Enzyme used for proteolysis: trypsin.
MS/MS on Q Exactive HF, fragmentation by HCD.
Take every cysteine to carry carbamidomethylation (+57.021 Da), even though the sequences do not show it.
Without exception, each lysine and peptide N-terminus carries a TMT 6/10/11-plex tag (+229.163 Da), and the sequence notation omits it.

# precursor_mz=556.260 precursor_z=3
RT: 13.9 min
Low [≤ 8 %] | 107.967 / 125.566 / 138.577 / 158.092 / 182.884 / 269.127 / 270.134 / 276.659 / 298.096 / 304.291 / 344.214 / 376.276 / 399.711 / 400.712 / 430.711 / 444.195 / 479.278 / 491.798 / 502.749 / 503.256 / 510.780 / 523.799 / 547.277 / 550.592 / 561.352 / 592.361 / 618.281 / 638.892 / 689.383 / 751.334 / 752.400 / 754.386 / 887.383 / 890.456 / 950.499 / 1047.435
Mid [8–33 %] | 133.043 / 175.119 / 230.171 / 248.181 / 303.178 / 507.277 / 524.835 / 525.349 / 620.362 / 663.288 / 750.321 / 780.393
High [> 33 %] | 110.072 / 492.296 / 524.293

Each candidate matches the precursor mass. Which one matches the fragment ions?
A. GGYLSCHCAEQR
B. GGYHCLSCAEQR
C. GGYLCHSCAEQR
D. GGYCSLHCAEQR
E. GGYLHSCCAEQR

C - GGYLCHSCAEQR. Matched b and y ions per candidate: 9 for A, 9 for B, 13 for C, 8 for D and 9 for E.

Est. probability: 0.99
Assignments:
175.119 y1
303.178 y2
503.256 y4
663.288 y5
750.321 y6
887.383 y7
444.195 y7^2+
344.214 b2
507.277 b3
620.362 b4
780.393 b5
502.749 b7^2+
618.281 b9^2+
158.092 y1-NH3
479.278 a3
752.400 a5
110.072 immonium H
133.043 immonium C(cam)
230.171 tag ion